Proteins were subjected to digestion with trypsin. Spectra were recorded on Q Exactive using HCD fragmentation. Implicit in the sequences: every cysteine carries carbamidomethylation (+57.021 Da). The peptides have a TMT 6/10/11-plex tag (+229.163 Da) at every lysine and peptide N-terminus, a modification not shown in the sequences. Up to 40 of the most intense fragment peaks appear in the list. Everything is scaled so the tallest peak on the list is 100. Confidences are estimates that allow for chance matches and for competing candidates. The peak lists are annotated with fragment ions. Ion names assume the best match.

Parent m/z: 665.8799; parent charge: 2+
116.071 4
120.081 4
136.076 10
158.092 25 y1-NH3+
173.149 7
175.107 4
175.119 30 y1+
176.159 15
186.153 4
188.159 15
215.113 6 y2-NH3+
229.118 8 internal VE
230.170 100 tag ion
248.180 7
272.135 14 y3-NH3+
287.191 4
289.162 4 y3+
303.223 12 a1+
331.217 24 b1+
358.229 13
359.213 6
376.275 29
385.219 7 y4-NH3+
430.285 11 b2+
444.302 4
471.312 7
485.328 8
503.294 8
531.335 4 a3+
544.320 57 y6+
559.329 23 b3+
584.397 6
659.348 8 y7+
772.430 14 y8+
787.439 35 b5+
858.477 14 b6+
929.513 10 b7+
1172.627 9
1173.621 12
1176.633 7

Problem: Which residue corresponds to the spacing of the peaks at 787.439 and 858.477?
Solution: The separation is 71.038, consistent with alanine (A) at residue mass 71.037.

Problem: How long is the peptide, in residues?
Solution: A total of 11 residues.

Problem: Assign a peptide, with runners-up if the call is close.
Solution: {"TVELDAALGGR": "99%"}

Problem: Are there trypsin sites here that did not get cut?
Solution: Missed cleavages: none.

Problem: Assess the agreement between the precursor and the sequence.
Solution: The error is -0.2 ppm relative to the theoretical m/z of 665.8800.